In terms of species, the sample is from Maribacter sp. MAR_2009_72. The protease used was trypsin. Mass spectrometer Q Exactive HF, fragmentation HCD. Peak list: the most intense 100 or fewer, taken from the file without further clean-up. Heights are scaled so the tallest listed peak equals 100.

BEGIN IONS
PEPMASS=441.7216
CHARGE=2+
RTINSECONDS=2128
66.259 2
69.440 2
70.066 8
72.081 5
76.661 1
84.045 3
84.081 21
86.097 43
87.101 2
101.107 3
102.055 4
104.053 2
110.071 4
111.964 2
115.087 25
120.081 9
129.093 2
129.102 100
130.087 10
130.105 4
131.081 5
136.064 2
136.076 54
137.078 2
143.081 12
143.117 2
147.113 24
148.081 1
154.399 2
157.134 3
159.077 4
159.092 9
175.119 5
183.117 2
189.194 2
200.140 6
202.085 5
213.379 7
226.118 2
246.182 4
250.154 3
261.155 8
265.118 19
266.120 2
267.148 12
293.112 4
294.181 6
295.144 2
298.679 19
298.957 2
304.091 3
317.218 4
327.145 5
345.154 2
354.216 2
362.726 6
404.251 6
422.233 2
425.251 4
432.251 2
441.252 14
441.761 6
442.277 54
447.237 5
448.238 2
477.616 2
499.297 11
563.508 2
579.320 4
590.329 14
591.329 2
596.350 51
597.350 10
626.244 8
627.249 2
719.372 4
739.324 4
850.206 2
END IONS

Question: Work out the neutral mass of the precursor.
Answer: Subtract 1.00728 from the m/z and multiply the result by 2: 881.429 Da.

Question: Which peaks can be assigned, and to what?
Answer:
| m/z | ion |
|---|---|
| 147.113 | y1 +K |
| 246.182 | y2 +V |
| 317.218 | y3 +A |
| 404.251 | y4 +S |
| 590.329 | y5 +W |
| 719.372 | y6 +E |
| 293.112 | b2 +YE |
| 129.102 | y1-18 |
| 130.087 | y1-17 |
| 265.118 | a2 |
| 327.145 | int. WSA-18 |
| 345.154 | int. WSA |
| 72.081 | imm(V) |
| 84.045 | imm(E-18) |
| 84.081 | imm(K-17) |
| 101.107 | imm(K) |
| 102.055 | imm(E) |
| 136.076 | imm(Y) |
| 159.092 | imm(W) |
| 130.105 | y1-18 iso1 |
| 137.078 | imm(Y) iso1 |
| 266.120 | a2 iso1 |
| 591.329 | y5 iso1 |

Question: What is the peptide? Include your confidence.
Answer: YEWSAVK, probability 99%